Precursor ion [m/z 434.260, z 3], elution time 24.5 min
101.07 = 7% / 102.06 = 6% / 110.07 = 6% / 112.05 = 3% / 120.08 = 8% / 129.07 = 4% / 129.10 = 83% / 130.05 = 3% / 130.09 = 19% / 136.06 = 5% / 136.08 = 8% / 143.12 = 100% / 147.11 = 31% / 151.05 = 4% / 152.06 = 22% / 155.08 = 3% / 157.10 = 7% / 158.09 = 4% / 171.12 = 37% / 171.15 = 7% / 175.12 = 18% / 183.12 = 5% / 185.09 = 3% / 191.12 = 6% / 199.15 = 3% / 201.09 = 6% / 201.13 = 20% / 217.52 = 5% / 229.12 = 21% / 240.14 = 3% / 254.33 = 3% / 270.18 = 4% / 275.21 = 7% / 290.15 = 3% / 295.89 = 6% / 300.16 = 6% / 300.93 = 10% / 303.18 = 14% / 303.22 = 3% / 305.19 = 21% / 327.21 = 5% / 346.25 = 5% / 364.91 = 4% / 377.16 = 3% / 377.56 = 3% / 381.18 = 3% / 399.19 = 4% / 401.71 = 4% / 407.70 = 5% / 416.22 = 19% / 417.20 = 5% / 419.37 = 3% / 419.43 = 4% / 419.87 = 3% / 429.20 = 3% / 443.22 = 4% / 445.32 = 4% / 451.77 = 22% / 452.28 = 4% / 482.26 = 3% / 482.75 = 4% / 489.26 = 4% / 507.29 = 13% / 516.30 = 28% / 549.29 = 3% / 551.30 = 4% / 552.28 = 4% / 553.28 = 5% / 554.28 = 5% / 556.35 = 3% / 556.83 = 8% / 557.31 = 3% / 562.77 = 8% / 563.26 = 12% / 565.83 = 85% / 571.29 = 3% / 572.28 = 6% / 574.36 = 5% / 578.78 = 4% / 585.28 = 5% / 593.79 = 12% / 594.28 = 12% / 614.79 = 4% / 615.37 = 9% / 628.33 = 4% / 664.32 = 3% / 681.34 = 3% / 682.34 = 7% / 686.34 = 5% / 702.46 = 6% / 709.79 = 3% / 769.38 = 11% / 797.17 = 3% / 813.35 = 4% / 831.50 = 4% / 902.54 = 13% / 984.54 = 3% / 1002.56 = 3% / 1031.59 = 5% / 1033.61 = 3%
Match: AVVEAEKEVAKK
Certainty: very high
PTMs: none | Molecular formula: C57H101N15O19 | Intensity explained: 58% | Order taken from the database: none
Assignments:
| m/z | ion |
|---|---|
| 147.11 | y1 |
| 275.21 | y2 |
| 346.25 | y3 |
| 445.32 | y4 |
| 574.36 | y5 |
| 702.46 | y6 |
| 831.50 | y7 |
| 902.54 | y8 |
| 451.77 | y8^2+ |
| 1031.59 | y9 |
| 516.30 | y9^2+ |
| 565.83 | y10^2+ |
| 377.56 | y10^3+ |
| 615.37 | y11^2+ |
| 171.12 | b2 |
| 270.18 | b3 |
| 129.10 | y1-H2O |
| 130.09 | y1-NH3 |
| 556.35 | y5-H2O |
| 507.29 | y9-H2O^2+ |
| 556.83 | y10-H2O^2+ |
| 557.31 | y10-NH3^2+ |
| 143.12 | a2 |
| 171.15 | int. VV-CO |
| 199.15 | int. VV |
| 201.09 | int. EA |
| 201.13 | int. VE-CO |
| 229.12 | int. VE |
| 300.16 | int. VEA |
| 429.20 | int. VEAE |
| 102.06 | E immonium |

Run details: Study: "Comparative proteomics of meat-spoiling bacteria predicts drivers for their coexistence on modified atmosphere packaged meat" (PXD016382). Sample details: material: bacterial cells; medium: meat simulation medium; time: exponential growth phase. The protein sample was treated with trypsin for digestion. Peptides were fragmented with HCD and the spectra were recorded on Q Exactive HF-X.